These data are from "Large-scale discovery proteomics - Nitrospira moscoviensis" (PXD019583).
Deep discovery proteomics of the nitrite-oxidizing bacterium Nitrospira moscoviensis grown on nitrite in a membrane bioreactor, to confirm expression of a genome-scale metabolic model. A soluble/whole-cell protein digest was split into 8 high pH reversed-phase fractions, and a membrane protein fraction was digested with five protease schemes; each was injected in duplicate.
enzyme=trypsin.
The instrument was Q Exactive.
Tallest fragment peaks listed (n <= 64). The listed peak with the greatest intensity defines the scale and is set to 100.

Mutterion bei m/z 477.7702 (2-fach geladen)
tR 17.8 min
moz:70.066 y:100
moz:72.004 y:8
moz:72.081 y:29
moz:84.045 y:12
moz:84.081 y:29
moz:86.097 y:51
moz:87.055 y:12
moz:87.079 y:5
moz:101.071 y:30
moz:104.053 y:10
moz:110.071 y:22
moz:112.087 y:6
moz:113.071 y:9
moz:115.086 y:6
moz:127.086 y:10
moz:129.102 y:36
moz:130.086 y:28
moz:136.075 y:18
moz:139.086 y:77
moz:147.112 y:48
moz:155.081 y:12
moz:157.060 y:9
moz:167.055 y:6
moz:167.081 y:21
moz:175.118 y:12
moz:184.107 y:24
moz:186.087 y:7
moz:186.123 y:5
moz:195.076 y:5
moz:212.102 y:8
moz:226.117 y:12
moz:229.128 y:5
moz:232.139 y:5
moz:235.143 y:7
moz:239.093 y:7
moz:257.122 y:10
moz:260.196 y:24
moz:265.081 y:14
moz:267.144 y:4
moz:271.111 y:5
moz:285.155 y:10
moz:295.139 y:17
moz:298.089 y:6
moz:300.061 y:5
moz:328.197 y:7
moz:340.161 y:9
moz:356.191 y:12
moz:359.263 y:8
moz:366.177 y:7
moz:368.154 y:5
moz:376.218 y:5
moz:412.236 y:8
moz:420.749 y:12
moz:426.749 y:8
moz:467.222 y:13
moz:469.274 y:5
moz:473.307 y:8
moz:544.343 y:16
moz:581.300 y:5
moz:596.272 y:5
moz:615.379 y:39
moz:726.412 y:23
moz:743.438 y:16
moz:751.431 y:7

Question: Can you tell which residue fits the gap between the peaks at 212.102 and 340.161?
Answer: A difference of 128.059 is observed; it matches glutamine (Q), residue mass 128.059.

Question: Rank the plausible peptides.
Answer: {"[+57.0215]-GPQAANVLK": "85%", "something else": "15%"}

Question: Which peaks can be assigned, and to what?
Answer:
Imm-P	70.066
Imm-V	72.081
Imm-Q-NH3	84.045
Imm-K-NH3	84.081
Imm-L/I	86.097
a1	87.055
Imm-Q	101.071
y1-H2O	129.102
y1-NH3	130.086
y1	147.112
a2	184.107
int. AN	186.087
b2	212.102
int. PQ	226.117
int. AAN	257.122
y2	260.196
int. ANV	285.155
b3	340.161
int. AANV	356.191
y3	359.263
y8-NH3 2+	412.236
y8 2+	420.749
y4	473.307
y5	544.343
int. PQAANV	581.300
b6	596.272
y6	615.379
y7-NH3	726.412
y7	743.438

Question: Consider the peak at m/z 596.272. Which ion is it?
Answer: m/z 596.272, ion b6, the first 6 residues (GPQAAN), charge 1+.

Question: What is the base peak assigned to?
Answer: You are looking at Imm-P at m/z 70.066, which corresponds to the immonium ion of proline.